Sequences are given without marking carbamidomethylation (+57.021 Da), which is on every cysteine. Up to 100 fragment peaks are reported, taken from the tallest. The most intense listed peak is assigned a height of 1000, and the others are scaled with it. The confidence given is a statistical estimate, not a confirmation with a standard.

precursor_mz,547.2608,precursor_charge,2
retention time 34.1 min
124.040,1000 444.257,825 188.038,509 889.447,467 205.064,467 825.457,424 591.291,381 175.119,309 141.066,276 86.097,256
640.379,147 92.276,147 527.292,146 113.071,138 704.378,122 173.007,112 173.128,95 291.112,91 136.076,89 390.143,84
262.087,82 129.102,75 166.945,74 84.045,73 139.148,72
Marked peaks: 175.119 (y_1); 591.291 (y_5); 704.378 (y_6); 889.447 (y_8); 205.064 (b_2); 262.087 (b_3); 390.143 (b_4); 141.066 (b_2-CH4SO); 84.045 (immonium Q-NH3); 86.097 (immonium L/I)
Best candidate: GM(ox)GQIMPTSR (99%)
Mods: oxidation on M2; Elemental formula: C43H76N14O15S2; Intensity explained: 39%; Cleavages seen: 5 of 9; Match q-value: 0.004; Precursor neutral mass: 1092.507 Da

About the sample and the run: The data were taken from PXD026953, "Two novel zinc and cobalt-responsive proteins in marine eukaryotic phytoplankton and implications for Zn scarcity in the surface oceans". Protease: trypsin. Measured on Q Exactive.